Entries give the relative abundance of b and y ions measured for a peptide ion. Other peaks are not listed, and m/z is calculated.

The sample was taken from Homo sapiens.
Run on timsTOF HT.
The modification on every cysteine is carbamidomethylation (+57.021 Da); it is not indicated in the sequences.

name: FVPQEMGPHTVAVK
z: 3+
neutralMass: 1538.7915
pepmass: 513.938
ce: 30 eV
1. 1196.609, 23% (y11)
2. 1068.551, 39% (y10)
3. 939.508, 37% (y9)
4. 808.468, 24% (y8)
5. 751.446, 23% (y7)
6. 697.350, 46% (b13(2+))
7. 654.393, 34% (y6)
8. 647.816, 67% (b12(2+))
9. 647.335, 24% (y12(2+))
10. 598.808, 35% (y11(2+))
11. 534.779, 49% (y10(2+))
12. 517.334, 62% (y5)
13. 470.258, 87% (y9(2+))
14. 416.287, 69% (y4)
15. 246.181, 100% (y2)
//

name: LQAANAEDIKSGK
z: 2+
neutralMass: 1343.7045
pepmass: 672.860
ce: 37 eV
1. 1141.585, 19% (b11)
2. 1103.569, 21% (y11)
3. 1032.532, 20% (y10)
4. 961.495, 32% (y9)
5. 926.458, 18% (b9)
6. 847.452, 29% (y8)
7. 776.415, 24% (y7)
8. 647.372, 16% (y6)
9. 532.345, 35% (y5)
10. 498.267, 44% (b5)
11. 419.261, 14% (y4)
12. 313.187, 18% (b3)
13. 291.166, 23% (y3)
14. 242.150, 100% (b2)
15. 204.134, 42% (y2)
//

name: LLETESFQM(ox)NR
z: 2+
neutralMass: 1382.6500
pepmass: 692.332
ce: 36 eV
1. 1157.489, 66% (y9)
2. 1028.447, 55% (y8)
3. 927.399, 96% (y7)
4. 798.356, 75% (y6)
5. 711.324, 39% (y5)
6. 564.256, 32% (y4)
7. 457.266, 45% (b4)
8. 436.197, 34% (y3)
9. 356.218, 81% (b3)
10. 227.175, 100% (b2)
//

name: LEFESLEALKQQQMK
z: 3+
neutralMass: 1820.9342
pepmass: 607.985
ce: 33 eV
1. 903.508, 38% (y7)
2. 790.424, 68% (y6)
3. 790.411, 100% (y13(2+))
4. 772.901, 83% (b13(2+))
5. 662.329, 23% (y5)
6. 652.356, 32% (y11(2+))
7. 608.840, 92% (y10(2+))
8. 552.298, 33% (y9(2+))
9. 534.270, 44% (y4)
10. 519.245, 48% (b4)
//

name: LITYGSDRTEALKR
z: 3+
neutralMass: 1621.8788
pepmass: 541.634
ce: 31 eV
1. 755.405, 31% (y13(2+))
2. 717.425, 7% (y6)
3. 698.863, 100% (y12(2+))
4. 648.339, 60% (y11(2+))
5. 616.378, 13% (y5)
6. 566.807, 35% (y10(2+))
7. 538.296, 12% (y9(2+))
8. 487.335, 7% (y4)
9. 437.267, 19% (y7(2+))
10. 416.298, 11% (y3)
11. 328.223, 13% (b3)
12. 303.214, 12% (y2)
13. 227.175, 14% (b2)
//